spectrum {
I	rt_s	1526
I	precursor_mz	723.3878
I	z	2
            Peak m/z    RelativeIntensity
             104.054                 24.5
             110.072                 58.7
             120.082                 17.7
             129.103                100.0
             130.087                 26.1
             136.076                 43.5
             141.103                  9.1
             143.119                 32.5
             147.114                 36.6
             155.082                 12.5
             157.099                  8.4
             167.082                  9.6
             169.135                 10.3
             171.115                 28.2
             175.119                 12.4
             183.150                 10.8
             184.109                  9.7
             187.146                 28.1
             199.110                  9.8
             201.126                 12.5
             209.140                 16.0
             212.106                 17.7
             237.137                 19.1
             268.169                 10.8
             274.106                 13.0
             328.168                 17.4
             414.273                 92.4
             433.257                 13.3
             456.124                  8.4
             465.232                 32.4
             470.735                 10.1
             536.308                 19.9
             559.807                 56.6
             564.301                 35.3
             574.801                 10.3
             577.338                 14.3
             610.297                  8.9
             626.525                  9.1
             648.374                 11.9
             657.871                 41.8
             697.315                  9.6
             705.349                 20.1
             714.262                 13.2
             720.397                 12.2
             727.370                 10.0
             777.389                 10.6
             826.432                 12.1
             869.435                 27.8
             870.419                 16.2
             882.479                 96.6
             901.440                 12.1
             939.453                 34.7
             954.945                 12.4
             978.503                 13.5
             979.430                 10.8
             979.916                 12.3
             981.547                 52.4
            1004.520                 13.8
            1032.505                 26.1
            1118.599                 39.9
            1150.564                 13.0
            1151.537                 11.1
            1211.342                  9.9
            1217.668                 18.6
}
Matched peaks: 147.114 is y1 +K; 414.273 is y4 +PGL; 577.338 is y5 +Y; 648.374 is y6 +A; 882.479 is y8 +YA; 981.547 is y9 +V; 1118.599 is y10 +H; 559.807 is y10++; 1217.668 is y11 +V; 657.871 is y12++ +P; 328.168 is b3 +MPV; 465.232 is b4 +H; 564.301 is b5 +V; 727.370 is b6 +Y; 869.435 is b8 +AA; 1032.505 is b9 +Y; 129.103 is y1-H2O; 130.087 is y1-NH3; 536.308 is a5; 143.119 is internal-GL-CO; 155.082 is internal-PG; 171.115 is internal-GL; 209.140 is internal-VH-CO; 237.137 is internal-VH; 268.169 is internal-PGL; 433.257 is internal-PVHV; 104.054 is immonium M; 110.072 is immonium H; 136.076 is immonium Y
Leading candidate: MPVHVYAAYPGLK - confident
Modified residues: none | Chemical formula: C69H104N16O16S | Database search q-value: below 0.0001 | Source protein: Alpha-2-macroglobulin (C3Y92_07020, A0A4P6HJG3)

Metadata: Sample conditions: material: cells; genotype: wild type; treatment: electron donor: methanol; dose: 20 mM; medium: sulfate basal medium with cobalt and vitamin B12; time: mid-exponential phase. Enzyme: trypsin. Note that the data were acquired on Orbitrap Exploris 480 with HCD fragmentation.